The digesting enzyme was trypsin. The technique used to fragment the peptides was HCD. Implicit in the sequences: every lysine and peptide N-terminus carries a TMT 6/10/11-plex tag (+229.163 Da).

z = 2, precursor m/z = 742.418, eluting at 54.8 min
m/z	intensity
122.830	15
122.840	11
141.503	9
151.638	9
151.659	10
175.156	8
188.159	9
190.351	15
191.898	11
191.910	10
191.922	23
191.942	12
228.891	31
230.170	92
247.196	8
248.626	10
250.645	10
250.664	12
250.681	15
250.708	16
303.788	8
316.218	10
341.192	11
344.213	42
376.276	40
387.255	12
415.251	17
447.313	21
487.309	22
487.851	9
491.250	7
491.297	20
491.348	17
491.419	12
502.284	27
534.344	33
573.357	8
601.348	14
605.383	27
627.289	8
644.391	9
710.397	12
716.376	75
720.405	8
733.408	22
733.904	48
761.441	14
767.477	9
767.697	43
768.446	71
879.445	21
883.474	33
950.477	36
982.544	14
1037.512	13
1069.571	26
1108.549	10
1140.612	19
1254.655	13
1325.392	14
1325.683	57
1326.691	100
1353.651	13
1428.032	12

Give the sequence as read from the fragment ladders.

The precursor sits at m/z 742.418 with charge 2+, so the neutral mass is 1482.821 Da.

y ladder, read from the C-terminal end, beginning with water plus a proton (19.018):
y1 376.276: +357.258 = K(+229.16)
y2 447.313: +71.037 = A
y3 534.344: +87.031 = S
y4 605.383: +71.039 = A
y5 768.446: +163.063 = Y
y6 883.474: +115.028 = D
y7 982.544: +99.070 = V
y8 1069.571: +87.027 = S
y9 1140.612: +71.041 = A
What remains between the final y ion and the whole peptide (MH+)? 343.22 = N with the terminal +229.16

Here is the b series, read from the N-terminus and starting from a proton (1.007):
b1 344.213: +343.206 = N with the terminal +229.16
b2 415.251: +71.038 = A
b3 502.284: +87.033 = S
b4 601.348: +99.064 = V
b5 716.376: +115.028 = D
b6 879.445: +163.069 = Y
b7 950.477: +71.032 = A
b8 1037.512: +87.035 = S
b9 1108.549: +71.037 = A
Step from the final b ion to the whole peptide (MH+ - H2O): 357.27 = K(+229.16)

The peptide assignment is NASVDYASAK, for which the calculated mass is 1482.808 Da.

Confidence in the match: fairly confident, 90%
Interpreted peaks:
230.170: whole tag
316.218: a1
344.213: b1
376.276: y1
387.255: a2
415.251: b2
447.313: y2
502.284: b3
534.344: y3
573.357: a4
601.348: b4
605.383: y4
716.376: b5
733.408: parent-H2O++
733.904: parent-NH3++
768.446: y5
879.445: b6
883.474: y6
950.477: b7
982.544: y7
1037.512: b8
1069.571: y8
1108.549: b9
1140.612: y9